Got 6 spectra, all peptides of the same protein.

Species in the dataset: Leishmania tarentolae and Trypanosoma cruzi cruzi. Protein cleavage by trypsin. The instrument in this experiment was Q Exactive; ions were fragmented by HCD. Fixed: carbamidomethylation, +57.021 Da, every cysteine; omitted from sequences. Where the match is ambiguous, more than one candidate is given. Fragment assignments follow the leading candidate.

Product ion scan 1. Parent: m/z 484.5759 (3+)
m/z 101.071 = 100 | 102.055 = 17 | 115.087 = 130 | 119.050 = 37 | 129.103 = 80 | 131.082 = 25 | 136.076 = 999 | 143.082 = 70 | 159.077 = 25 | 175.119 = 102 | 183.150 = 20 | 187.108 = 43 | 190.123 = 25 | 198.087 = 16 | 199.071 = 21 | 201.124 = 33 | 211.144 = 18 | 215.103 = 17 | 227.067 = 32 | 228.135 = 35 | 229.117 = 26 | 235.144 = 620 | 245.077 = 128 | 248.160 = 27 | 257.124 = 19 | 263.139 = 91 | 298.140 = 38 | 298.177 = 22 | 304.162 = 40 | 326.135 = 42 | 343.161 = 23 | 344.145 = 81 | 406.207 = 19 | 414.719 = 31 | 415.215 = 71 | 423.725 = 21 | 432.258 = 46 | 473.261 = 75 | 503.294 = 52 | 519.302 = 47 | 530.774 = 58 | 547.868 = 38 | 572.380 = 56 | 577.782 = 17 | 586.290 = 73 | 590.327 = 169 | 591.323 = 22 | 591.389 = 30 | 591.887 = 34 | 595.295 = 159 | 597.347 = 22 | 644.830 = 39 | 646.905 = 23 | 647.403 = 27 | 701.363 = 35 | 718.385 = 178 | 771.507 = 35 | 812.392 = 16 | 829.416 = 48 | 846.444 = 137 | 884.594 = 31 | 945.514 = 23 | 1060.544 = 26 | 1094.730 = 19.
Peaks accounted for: 175.119 = y1; 304.162 = y2; 432.258 = y3; 503.294 = y4; 590.327 = y5; 718.385 = y6; 846.444 = y7; 423.725 = y7^2+; 945.514 = y8; 473.261 = y8^2+; 1060.544 = y9; 530.774 = y9^2+; 595.295 = y10^2+; 644.830 = y11^2+; 263.139 = b2; 701.363 = y6-NH3; 829.416 = y7-NH3; 414.719 = y7-H2O^2+; 415.215 = y7-NH3^2+; 586.290 = y10-H2O^2+; 235.144 = a2; 131.082 = SA-CO internal; 159.077 = SA internal; 187.108 = DV-CO internal; 201.124 = VE-CO internal; 215.103 = DV internal; 227.067 = ED-H2O internal; 228.135 = VQ internal; 229.117 = VE internal; 245.077 = ED internal; 257.124 = QQ internal; 326.135 = VED-H2O internal; 343.161 = DVQ internal; 344.145 = VED internal; 101.071 = immonium Q; 102.055 = immonium E; 136.076 = immonium Y
Proposed peptide: YVEDVQQSAKER
Match probability: 99%
Further peaks fit a co-eluting peptide: AAQSPLLAKPVKTK (3+, m/z 484.64): 143.082 = b2; 248.160 = y2; 572.380 = y5; 771.507 = y7; 884.594 = y8; 1094.730 = y10

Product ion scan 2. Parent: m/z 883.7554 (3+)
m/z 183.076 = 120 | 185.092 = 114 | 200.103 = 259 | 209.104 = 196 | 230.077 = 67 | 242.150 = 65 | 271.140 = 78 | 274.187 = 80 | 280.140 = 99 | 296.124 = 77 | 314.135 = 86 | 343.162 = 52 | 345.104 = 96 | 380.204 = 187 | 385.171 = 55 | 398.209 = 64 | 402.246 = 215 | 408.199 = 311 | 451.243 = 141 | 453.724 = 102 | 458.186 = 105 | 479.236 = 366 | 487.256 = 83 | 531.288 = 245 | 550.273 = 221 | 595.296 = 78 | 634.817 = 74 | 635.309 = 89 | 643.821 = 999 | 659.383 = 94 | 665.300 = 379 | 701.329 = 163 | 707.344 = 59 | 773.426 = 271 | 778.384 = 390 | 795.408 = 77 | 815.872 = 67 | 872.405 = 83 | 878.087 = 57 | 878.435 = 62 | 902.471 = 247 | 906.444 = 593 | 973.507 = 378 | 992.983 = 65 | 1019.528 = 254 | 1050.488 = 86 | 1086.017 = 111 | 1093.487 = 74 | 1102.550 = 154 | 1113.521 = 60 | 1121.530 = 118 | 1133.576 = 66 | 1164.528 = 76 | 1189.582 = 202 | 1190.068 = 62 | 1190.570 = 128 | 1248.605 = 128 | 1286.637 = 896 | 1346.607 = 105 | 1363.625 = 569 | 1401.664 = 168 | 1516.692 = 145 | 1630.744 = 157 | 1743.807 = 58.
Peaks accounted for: 274.187 = y2; 402.246 = y3; 531.288 = y4; 659.383 = y5; 773.426 = y6; 902.471 = y7; 973.507 = y8; 487.256 = y8^2+; 1102.550 = y9; 1189.582 = y10; 595.296 = y10^2+; 1286.637 = y11; 643.821 = y11^2+; 1401.664 = y12; 701.329 = y12^2+; 1516.692 = y13; 1630.744 = y14; 815.872 = y14^2+; 1743.807 = y15; 872.405 = y15^2+; 992.983 = y17^2+; 1050.488 = y18^2+; 1086.017 = y19^2+; 1121.530 = y20^2+; 1190.068 = y21^2+; 200.103 = b2; 271.140 = b3; 408.199 = b4; 479.236 = b5; 550.273 = b6; 665.300 = b7; 778.384 = b8; 906.444 = b9; 453.724 = b9^2+; 1019.528 = b10; 1133.576 = b11; 1248.605 = b12; 1363.625 = b13; 634.817 = y11-H2O^2+; 635.309 = y11-NH3^2+; 183.076 = b2-NH3; 1346.607 = b13-NH3; 380.204 = a4; 451.243 = a5; 878.087 = prec-NH3^3+; 185.092 = PS internal; 209.104 = AH internal; 230.077 = ND internal; 242.150 = LQ internal; 280.140 = AHA internal; 296.124 = PSE-H2O internal; 314.135 = PSE internal; 343.162 = LND internal; 345.104 = NDD internal; 385.171 = PSEA internal; 458.186 = LNDD internal; 1190.570 = y21^2+ isotope
Proposed peptide: AQAHAADLQLNDDPSEAENKEQVR
Match probability: 99%

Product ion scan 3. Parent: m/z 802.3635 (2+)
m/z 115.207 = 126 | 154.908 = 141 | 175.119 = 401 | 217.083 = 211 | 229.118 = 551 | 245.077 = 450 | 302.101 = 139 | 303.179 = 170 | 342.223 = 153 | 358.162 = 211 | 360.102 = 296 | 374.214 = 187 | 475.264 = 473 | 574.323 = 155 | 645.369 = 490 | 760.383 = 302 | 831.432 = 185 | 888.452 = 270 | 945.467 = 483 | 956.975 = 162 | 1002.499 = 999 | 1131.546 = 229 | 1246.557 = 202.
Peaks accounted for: 175.119 = y1; 303.179 = y2; 374.214 = y3; 475.264 = y4; 574.323 = y5; 645.369 = y6; 760.383 = y7; 831.432 = y8; 888.452 = y9; 945.467 = y10; 1002.499 = y11; 1131.546 = y12; 1246.557 = y13; 229.118 = b2; 358.162 = b3; 217.083 = DE-CO internal; 245.077 = DE internal; 302.101 = DEG internal; 360.102 = DED internal
Proposed peptide: IDEDEGGGADAVTAQR
Match probability: 99%

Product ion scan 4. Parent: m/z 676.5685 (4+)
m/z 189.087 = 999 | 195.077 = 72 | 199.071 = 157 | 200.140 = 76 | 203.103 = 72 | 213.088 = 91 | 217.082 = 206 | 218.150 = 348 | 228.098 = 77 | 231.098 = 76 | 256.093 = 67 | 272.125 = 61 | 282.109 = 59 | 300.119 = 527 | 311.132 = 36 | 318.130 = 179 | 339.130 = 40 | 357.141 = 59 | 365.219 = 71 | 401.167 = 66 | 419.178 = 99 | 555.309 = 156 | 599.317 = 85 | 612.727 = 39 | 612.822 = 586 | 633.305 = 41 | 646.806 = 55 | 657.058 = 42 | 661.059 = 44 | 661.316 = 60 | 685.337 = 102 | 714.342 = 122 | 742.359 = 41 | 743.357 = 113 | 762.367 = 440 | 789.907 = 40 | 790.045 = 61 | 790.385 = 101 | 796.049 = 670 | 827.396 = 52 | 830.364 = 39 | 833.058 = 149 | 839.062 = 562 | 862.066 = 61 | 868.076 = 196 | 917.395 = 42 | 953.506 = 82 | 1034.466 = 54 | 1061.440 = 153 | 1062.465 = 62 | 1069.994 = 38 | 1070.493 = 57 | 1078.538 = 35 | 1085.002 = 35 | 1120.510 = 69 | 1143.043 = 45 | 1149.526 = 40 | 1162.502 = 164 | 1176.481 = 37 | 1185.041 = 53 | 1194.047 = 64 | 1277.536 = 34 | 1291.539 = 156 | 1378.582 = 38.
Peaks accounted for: 218.150 = y2; 365.219 = y3; 599.317 = y5; 953.506 = y8; 555.309 = y9^2+; 612.822 = y10^2+; 742.359 = y13^2+; 633.305 = y16^3+; 685.337 = y18^3+; 714.342 = y19^3+; 743.357 = y20^3+; 1143.043 = y21^2+; 762.367 = y21^3+; 796.049 = y22^3+; 839.062 = y23^3+; 868.076 = y24^3+; 189.087 = b2; 318.130 = b3; 419.178 = b4; 200.140 = y2-H2O; 300.119 = b3-H2O; 401.167 = b4-H2O; 917.395 = b10-H2O; 199.071 = SE-H2O internal; 203.103 = ET-CO internal; 213.088 = ET-H2O internal; 217.082 = SE internal; 231.098 = ET internal
Proposed peptide: TSETGSSGVERESGDDRPKESFFAK
Match probability: 99%

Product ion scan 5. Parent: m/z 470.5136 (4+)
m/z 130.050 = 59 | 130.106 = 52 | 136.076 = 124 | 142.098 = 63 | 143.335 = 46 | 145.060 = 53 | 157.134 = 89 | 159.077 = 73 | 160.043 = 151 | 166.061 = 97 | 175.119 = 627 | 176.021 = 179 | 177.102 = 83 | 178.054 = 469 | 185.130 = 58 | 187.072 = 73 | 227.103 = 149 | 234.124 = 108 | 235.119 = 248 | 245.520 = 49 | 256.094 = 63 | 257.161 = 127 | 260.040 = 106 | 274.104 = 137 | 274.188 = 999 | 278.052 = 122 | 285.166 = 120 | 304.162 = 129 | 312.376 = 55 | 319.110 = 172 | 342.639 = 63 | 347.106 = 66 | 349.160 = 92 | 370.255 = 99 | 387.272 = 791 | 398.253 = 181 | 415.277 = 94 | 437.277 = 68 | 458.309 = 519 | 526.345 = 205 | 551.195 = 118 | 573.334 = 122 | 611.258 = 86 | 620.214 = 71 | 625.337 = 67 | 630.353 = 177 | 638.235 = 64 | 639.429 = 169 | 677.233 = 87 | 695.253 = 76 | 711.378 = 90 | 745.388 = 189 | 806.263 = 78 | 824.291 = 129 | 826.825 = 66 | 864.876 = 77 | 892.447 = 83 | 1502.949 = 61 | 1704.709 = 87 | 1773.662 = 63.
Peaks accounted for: 175.119 = y1; 274.188 = y2; 387.272 = y3; 458.309 = y4; 573.334 = y5; 630.353 = y6; 745.388 = y7; 892.447 = y8; 285.166 = b2; 398.253 = b3; 526.345 = b4; 639.429 = b5; 437.277 = b7^2+; 625.337 = b10^2+; 711.378 = b12^2+; 257.161 = y2-NH3; 370.255 = a3; 157.134 = AL-CO internal; 159.077 = DA-CO internal; 185.130 = AL internal; 187.072 = DA internal; 235.119 = PH internal; 349.160 = PHN internal; 611.258 = PHNFD internal
Proposed peptide: RQLKLPHNFDGDALVR
Match probability: 99%

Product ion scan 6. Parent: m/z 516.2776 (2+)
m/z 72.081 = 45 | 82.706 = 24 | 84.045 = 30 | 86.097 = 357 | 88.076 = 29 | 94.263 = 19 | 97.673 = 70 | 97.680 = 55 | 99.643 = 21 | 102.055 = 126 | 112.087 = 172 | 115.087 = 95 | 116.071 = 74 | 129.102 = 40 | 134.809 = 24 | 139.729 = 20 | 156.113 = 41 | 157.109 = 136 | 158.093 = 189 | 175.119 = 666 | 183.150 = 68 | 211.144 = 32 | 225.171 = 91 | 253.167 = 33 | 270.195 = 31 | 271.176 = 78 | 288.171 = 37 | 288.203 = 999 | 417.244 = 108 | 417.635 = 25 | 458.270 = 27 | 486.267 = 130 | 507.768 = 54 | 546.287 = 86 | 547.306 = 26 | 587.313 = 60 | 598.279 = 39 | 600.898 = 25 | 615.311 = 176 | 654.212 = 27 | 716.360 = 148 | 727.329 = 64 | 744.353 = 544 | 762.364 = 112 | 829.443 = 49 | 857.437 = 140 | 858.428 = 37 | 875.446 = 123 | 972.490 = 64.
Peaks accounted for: 175.119 = y1; 288.203 = y2; 417.244 = y3; 546.287 = y4; 762.364 = y6; 875.446 = y7; 270.195 = b2; 486.267 = b4; 615.311 = b5; 744.353 = b6; 857.437 = b7; 157.109 = y1-H2O; 158.093 = y1-NH3; 271.176 = y2-NH3; 858.428 = y7-NH3; 253.167 = b2-NH3; 598.279 = b5-NH3; 727.329 = b6-NH3; 458.270 = a4; 587.313 = a5; 716.360 = a6; 829.443 = a7; 507.768 = prec-NH3^2+; 84.045 = immonium E-H2O; 86.097 = immonium L/I; 102.055 = immonium E; 112.087 = immonium R-NH3
Proposed peptide: RLSEEELR
Match probability: 99%

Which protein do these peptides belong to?
DUF4460 domain-containing protein (LtaPh_2619800, A0A640KJ79, Leishmania tarentolae).

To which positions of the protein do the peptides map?
IDEDEGGGADAVTAQR (71-86), TSETGSSGVERESGDDRPKESFFAK (90-114), RQLKLPHNFDGDALVR (513-528), YVEDVQQSAKER (529-540), RLSEEELR (553-560), AQAHAADLQLNDDPSEAENKEQVR (561-584).

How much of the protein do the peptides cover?
They account for 101 of the protein's 739 residues (14%).